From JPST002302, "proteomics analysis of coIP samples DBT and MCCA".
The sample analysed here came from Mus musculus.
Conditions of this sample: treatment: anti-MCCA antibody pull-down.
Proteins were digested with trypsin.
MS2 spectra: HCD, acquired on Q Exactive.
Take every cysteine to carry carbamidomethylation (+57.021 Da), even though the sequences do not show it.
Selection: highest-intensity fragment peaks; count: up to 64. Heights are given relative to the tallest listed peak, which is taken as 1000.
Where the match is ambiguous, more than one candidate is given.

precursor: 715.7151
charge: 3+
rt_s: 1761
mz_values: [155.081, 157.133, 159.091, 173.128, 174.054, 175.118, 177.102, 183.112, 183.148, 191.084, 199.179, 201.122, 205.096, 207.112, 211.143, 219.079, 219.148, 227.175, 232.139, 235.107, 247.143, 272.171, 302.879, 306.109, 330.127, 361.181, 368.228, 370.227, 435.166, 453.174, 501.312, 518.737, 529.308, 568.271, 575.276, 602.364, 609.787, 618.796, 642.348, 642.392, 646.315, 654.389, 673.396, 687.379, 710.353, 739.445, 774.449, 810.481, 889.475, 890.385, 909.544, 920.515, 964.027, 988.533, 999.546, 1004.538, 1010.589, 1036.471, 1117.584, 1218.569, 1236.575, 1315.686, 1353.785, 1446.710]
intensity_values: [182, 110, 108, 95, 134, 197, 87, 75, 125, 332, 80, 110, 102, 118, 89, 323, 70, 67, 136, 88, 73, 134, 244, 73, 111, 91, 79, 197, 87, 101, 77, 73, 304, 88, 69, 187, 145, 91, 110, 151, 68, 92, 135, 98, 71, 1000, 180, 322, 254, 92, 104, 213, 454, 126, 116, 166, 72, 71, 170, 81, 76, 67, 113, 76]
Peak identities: [(175.118, "y1"), (529.308, "y5"), (642.392, "y6"), (739.445, "y7"), (370.227, "y7^2+"), (810.481, "y8"), (909.544, "y9"), (1010.589, "y10"), (1353.785, "y13"), (920.515, "y17^2+"), (964.027, "y18^2+"), (999.546, "y19^2+"), (219.079, "b2"), (306.109, "b3"), (1036.471, "b9"), (518.737, "b9^2+"), (568.271, "b10^2+"), (1236.575, "b11"), (618.796, "b11^2+"), (368.228, "y3-NH3"), (155.081, "b2-CH4SO"), (1218.569, "b11-H2O"), (609.787, "b11-H2O^2+"), (191.084, "a2"), (173.128, "int. VT-CO"), (183.112, "int. VT-H2O"), (183.148, "int. PL-CO"), (201.122, "int. VT"), (211.143, "int. PL"), (219.148, "int. FV-CO"), (247.143, "int. FV"), (159.091, "imm W")]
Potential peptides:
1. M(+15.99)ASGSWRPFVTVAPLGSPLR, probability 0.99
Mods: oxidation on M1
Elemental formula: C97H153N27O26S
Theoretical neutral mass: 2144.1201 Da
Backbone bonds with an ion: 12 of 19
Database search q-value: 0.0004
Protein match: von Willebrand factor A domain-containing protein 8 (Vwa8, Q8CC88)
Position in protein: 1159-1178
Taxon: Mus musculus
Precursor neutral mass: 2144.123 Da